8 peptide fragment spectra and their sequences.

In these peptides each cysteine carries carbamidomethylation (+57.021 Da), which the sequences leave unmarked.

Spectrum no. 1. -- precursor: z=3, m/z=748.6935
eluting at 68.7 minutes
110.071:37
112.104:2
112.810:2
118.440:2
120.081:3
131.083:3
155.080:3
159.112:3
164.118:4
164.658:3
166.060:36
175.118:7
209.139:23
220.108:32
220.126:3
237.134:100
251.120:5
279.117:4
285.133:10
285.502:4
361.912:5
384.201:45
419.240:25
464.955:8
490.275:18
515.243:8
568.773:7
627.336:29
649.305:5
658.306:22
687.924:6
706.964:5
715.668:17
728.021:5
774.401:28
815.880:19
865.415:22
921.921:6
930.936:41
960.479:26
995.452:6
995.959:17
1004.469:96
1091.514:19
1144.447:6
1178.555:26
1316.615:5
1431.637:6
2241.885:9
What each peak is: 110.071 = Imm-H, 120.081 = Imm-F, 175.118 = y1, 209.139 = a2, 237.134 = b2, 251.120 = FM-CO internal, 279.117 = FM internal, 285.133 = HF internal, 384.201 = b3, 419.240 = y3, 490.275 = y4, 515.243 = b4, 627.336 = y5, 649.305 = y10-H2O++, 658.306 = y10++, 715.668 = y17+++, 774.401 = y6, 815.880 = y13++, 865.415 = y14++, 921.921 = y15-H2O++, 930.936 = y15++, 960.479 = y7, 995.959 = y16-NH3++, 1004.469 = y16++, 1091.514 = y8, 1178.555 = y9
Candidates:
  VHFMVSLDHSMWFHAPFR | 99%
Intensity explained: 80% | Bonds covered: 14 of 17 | Source protein: Acyl-coenzyme A thioesterase 8 (ACOT8, O14734) | Residues: 249-266

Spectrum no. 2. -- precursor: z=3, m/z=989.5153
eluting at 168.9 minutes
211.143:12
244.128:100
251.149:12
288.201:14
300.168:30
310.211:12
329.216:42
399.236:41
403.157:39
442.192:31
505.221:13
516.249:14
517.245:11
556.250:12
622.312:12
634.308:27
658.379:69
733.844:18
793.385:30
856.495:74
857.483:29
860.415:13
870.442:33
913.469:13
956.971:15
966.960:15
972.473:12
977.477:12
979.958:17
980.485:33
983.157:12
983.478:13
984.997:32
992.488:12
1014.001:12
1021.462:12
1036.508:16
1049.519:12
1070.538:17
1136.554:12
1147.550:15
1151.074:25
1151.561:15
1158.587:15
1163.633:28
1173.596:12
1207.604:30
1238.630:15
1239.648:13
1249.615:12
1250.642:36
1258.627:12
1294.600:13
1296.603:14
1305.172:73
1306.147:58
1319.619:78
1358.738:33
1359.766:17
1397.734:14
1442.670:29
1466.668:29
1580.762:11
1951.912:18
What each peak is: 244.128 = b3, 310.211 = IPV internal, 658.379 = y6, 913.469 = y17++, 956.971 = y18++, 983.157 = prec-H2O+++, 1014.001 = y19++, 1070.538 = y20++, 1163.633 = y11, 1239.648 = b12, 1250.642 = b24-H2O++, 1305.172 = y24++, 1397.734 = y13
Candidates:
  SVGIPVLCLNSVDDVFSPSHAIPIETAK picked at isotope +1 | 90%
Intensity explained: 26% | Bonds covered: 10 of 27 | Source protein: Phospholipase ABHD3 (ABHD3, Q8WU67) | Residues: 333-360

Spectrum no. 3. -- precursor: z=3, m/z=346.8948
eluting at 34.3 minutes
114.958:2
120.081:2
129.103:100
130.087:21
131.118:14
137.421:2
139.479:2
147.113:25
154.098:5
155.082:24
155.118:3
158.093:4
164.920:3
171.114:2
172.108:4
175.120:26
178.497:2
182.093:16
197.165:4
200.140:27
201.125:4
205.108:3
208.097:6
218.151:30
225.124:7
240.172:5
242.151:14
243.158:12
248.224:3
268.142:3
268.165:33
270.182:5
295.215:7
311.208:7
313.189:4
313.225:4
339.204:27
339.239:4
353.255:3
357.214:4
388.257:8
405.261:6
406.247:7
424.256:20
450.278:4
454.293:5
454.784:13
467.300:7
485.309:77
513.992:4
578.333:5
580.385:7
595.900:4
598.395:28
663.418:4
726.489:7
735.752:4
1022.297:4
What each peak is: 129.103 = y1-H2O, 130.087 = y1-NH3, 147.113 = y1, 200.140 = y2-H2O, 201.125 = y2-NH3, 218.151 = y2, 225.124 = b2-NH3, 242.151 = b2, 243.158 = y5++, 268.165 = LPG internal, 313.189 = b3, 313.225 = y3-H2O, 339.204 = PGIA internal, 339.239 = KLP internal, 388.257 = y4, 424.256 = b4-NH3, 454.784 = y9-NH3++, 485.309 = y5, 598.395 = y6, 726.489 = y7
Candidates:
  IQAKLPGIAK | 99%
Intensity explained: 68% | Bonds covered: 7 of 9 | Source protein: Reticulon-3 (RTN3, O95197) | Residues: 1019-1028

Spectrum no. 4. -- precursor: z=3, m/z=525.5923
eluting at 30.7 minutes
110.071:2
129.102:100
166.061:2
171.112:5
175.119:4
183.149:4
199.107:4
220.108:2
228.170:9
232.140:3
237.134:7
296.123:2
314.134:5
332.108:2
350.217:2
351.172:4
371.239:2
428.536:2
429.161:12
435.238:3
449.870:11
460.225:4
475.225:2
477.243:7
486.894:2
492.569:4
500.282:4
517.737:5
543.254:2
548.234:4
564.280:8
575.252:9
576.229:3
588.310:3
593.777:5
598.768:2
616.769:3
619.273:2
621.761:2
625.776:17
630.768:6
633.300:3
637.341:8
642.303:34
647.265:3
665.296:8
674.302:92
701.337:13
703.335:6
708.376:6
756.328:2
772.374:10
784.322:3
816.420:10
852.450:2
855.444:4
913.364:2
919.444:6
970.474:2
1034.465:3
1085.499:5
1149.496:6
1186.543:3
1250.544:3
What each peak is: 110.071 = Imm-H, 171.112 = PT-CO internal, 175.119 = y1, 199.107 = PT internal, 228.170 = b2, 296.123 = PTD-H2O internal, 314.134 = PTD internal, 332.108 = TDD internal, 351.172 = y5++, 371.239 = y3-CH4SO, 429.161 = PTDD internal, 435.238 = y3, 449.870 = y11+++, 460.225 = y7++, 492.569 = y12+++, 500.282 = y4-CH4SO, 517.737 = y8++, 543.254 = y9-CH4SO++, 564.280 = y4, 575.252 = y9++, 576.229 = PTDDF internal, 593.777 = y10-CH4SO++, 616.769 = y10-H2O++, 625.776 = y10++, 637.341 = y5-CH4SO, 642.303 = y11-CH4SO++, 647.265 = PTDDFA internal, 665.296 = y11-H2O++, 674.302 = y11++, 701.337 = y5, 708.376 = y6-CH4SO, 772.374 = y6, 855.444 = y7-CH4SO, 919.444 = y7, 970.474 = y8-CH4SO, 1034.465 = y8, 1085.499 = y9-CH4SO, 1149.496 = y9, 1186.543 = y10-CH4SO, 1250.544 = y10
Candidates:
  VKPTDDFAHEM(+15.99)IR | 99%
Intensity explained: 65% | Bonds covered: 11 of 12 | Source protein: Kinesin-like protein KIF9 (KIF9, Q9HAQ2) | Residues: 13-25

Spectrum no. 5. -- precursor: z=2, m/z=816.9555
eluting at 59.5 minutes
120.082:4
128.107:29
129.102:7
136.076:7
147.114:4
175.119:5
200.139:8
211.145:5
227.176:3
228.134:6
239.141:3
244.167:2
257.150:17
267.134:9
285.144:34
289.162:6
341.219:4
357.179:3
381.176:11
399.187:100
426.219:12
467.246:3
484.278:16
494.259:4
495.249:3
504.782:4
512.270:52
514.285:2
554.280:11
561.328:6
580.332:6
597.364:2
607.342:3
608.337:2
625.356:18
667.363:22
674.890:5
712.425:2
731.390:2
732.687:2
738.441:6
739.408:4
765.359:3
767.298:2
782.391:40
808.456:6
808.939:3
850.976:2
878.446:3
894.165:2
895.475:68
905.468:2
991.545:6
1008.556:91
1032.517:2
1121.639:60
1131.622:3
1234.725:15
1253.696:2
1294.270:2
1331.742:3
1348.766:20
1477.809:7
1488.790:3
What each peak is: 128.107 = a1, 175.119 = y1, 200.139 = NL-CO internal, 227.176 = LL internal, 228.134 = NL internal, 257.150 = a2, 267.134 = b2-H2O, 285.144 = b2, 289.162 = y2, 341.219 = NLL internal, 357.179 = ENL internal, 381.176 = b3-H2O, 399.187 = b3, 426.219 = y3, 484.278 = a4, 494.259 = b4-H2O, 495.249 = b4-NH3, 504.782 = y8++, 512.270 = b4, 554.280 = y4, 561.328 = y9++, 597.364 = a5, 607.342 = b5-H2O, 625.356 = b5, 667.363 = y5, 674.890 = y11++, 738.441 = b6, 739.408 = y12++, 765.359 = y6-NH3, 782.391 = y6, 878.446 = y7-NH3, 895.475 = y7, 1008.556 = y8, 1121.639 = y9, 1234.725 = y10, 1331.742 = y11-NH3, 1348.766 = y11, 1477.809 = y12
Candidates:
  (+42.01)-LENLLLLDLQHNR | 99%
Intensity explained: 89% | Bonds covered: 12 of 12 | Source protein: Prolargin (PRELP, P51888) | Residues: 194-206

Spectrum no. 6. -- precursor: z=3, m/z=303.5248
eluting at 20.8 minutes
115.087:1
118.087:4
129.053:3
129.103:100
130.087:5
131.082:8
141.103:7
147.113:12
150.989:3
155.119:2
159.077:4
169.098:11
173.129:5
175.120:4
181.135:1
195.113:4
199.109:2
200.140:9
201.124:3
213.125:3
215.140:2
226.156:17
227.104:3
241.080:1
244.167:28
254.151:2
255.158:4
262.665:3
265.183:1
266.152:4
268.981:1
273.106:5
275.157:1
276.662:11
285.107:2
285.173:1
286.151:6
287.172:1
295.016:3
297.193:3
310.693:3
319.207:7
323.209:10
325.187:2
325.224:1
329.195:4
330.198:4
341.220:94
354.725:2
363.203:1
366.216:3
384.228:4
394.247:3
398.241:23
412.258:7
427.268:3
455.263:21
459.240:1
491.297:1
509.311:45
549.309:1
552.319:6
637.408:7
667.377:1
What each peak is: 129.103 = y1-H2O, 130.087 = y1-NH3, 131.082 = SA-CO internal, 141.103 = PA-CO internal, 147.113 = y1, 159.077 = SA internal, 169.098 = PA internal, 173.129 = a2, 195.113 = PP internal, 200.140 = AK internal, 201.124 = b2, 226.156 = y2-H2O, 244.167 = y2, 254.151 = b3-H2O, 255.158 = y5++, 266.152 = PAP internal, 287.172 = SAK internal, 297.193 = AKP internal, 310.693 = y6-NH3++, 319.207 = y6++, 323.209 = y3-H2O, 341.220 = y3, 354.725 = y7++, 363.203 = PAPP internal, 384.228 = SAKP internal, 394.247 = y4-H2O, 398.241 = y8++, 412.258 = y4, 509.311 = y5, 637.408 = y6
Candidates:
  LSAKPAPPK | 99%
Intensity explained: 79% | Bonds covered: 8 of 8

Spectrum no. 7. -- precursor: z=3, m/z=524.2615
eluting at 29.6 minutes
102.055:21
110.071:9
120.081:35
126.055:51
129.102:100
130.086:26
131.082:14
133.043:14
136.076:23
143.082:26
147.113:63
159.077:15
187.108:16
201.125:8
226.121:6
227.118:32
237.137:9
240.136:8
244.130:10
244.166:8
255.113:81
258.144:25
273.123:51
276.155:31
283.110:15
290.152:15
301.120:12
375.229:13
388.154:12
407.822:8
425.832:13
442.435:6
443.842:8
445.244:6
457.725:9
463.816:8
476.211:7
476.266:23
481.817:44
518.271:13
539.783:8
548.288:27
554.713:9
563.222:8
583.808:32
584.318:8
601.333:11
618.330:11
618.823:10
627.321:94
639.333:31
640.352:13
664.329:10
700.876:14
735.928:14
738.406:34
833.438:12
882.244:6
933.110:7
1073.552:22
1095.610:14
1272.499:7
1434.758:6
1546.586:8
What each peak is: 102.055 = Imm-E, 120.081 = Imm-F, 129.102 = y1-H2O, 130.086 = y1-NH3, 131.082 = SA-CO internal, 136.076 = Imm-Y, 143.082 = a1, 147.113 = y1, 159.077 = SA internal, 201.125 = TV internal, 244.130 = DK internal, 258.144 = y2-H2O, 276.155 = y2, 290.152 = a2, 301.120 = b2-NH3, 375.229 = y3, 388.154 = b3-NH3, 457.725 = b8-H2O++, 476.211 = b4, 476.266 = y4, 539.783 = y9-NH3++, 548.288 = y9++, 583.808 = y10++, 627.321 = y11++, 639.333 = y5, 738.406 = y6
Candidates:
  (+42.01)-QFSANDKVYTVEK | 99%
Intensity explained: 55% | Bonds covered: 9 of 12 | Source protein: Phosphoglucomutase-1 (PGM1, P36871) | Residues: 458-470

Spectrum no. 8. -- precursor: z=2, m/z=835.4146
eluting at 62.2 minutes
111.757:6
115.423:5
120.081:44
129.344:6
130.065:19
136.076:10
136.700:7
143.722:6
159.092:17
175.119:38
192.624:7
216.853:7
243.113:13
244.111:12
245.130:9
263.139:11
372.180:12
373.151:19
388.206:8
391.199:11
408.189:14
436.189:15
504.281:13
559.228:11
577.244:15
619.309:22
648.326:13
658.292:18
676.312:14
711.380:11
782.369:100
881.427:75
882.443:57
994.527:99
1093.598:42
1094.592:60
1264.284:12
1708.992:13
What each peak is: 120.081 = Imm-F, 136.076 = Imm-Y, 159.092 = Imm-W, 175.119 = y1, 244.111 = b2, 263.139 = VY internal, 373.151 = b3, 391.199 = y3, 504.281 = y4, 559.228 = b5-H2O, 577.244 = b5, 619.309 = y5, 658.292 = b6-H2O, 676.312 = b6, 782.369 = y6, 881.427 = y7, 994.527 = y8, 1093.598 = y9
Candidates:
  WGEGFVLVYDITDR | 99%
Intensity explained: 66% | Bonds covered: 10 of 13 | Source protein: Ras-related and estrogen-regulated growth inhibitor (RERG, Q96A58) | Residues: 76-89

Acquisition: organism=Homo sapiens. Protein digestion was performed with trypsin. Fragmentation type: HCD.